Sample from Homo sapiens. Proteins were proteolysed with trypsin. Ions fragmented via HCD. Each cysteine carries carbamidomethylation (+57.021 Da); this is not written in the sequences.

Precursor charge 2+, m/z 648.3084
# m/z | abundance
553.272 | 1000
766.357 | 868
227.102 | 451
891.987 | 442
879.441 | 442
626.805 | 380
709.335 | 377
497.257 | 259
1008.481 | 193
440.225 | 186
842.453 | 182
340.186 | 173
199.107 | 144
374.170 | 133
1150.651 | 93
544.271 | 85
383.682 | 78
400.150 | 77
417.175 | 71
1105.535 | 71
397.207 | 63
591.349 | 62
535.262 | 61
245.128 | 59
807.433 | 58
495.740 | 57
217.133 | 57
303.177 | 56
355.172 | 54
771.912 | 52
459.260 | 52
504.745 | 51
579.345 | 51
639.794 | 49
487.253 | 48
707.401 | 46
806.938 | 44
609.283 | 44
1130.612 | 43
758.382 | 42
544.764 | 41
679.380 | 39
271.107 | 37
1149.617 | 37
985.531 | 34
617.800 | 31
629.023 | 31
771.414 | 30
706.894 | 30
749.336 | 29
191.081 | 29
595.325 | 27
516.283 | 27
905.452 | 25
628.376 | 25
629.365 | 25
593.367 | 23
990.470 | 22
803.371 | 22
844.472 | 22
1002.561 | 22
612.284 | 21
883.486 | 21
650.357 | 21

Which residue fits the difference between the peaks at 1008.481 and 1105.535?
They sit 97.054 apart, and that matches proline (P) (residue mass 97.053).

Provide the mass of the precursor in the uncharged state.
1294.602 Da, found by subtracting 1.00728 from the m/z and multiplying the difference by 2.

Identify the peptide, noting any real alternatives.
#1 [+43.0058]-FPELGPDGHQR 0.99

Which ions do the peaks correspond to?
553.272 y(10)^2 | 766.357 y(7) | 227.102 internal PE | 879.441 y(8) | 709.335 y(6) | 497.257 y(4) | 1008.481 y(9) | 440.225 y(8)^2 | 340.186 internal PEL | 199.107 internal PE-CO | 544.271 y(10)-H2O^2 | 383.682 y(7)^2 | 417.175 b(3) | 1105.535 y(10) | 397.207 internal PELG | 495.740 y(9)-H2O^2 | 303.177 y(2) | 355.172 y(6)^2 | 504.745 y(9)^2 | 639.794 precursor-NH3^2 | 609.283 internal PELGPD | 544.764 y(10)-NH3^2 | 749.336 y(7)-NH3 | 191.081 b(1) | 990.470 y(9)-H2O | 612.284 y(5)

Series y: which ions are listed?
y2, y4, y5, y6, y7, y8, y9 and y10.